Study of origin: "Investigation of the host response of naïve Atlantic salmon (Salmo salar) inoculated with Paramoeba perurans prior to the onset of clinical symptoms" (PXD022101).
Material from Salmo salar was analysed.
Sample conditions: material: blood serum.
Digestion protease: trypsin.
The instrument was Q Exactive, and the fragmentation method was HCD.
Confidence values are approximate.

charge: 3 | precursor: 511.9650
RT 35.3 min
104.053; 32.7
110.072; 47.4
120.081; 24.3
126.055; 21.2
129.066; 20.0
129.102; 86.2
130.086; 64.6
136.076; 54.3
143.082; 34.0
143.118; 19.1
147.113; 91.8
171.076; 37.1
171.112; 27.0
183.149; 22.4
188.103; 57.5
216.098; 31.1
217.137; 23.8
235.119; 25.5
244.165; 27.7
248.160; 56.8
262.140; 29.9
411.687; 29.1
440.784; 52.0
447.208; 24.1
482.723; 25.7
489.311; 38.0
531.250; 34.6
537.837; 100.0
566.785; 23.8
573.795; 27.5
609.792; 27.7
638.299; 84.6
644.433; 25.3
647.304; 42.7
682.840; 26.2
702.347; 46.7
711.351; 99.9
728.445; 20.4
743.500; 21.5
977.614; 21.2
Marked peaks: 104.053: immonium M, 110.072: immonium H, 129.102: y1-H2O, 130.086: y1-NH3, 147.113: y1, 188.103: a2, 216.098: b2, 248.160: y2, 440.784: y8++, 489.311: y9++, 537.837: y10++, 644.433: y6, 743.500: y7, 977.614: y9
Top candidate: NTMLPPHVILAVTK
Confidence: 0.99
Mods: none; Formula: C70H120N18O18S; Bond coverage: 8 of 13; Organism: Salmo salar; Stretches of unproven order: N1-T2, M3-L4, I9-V12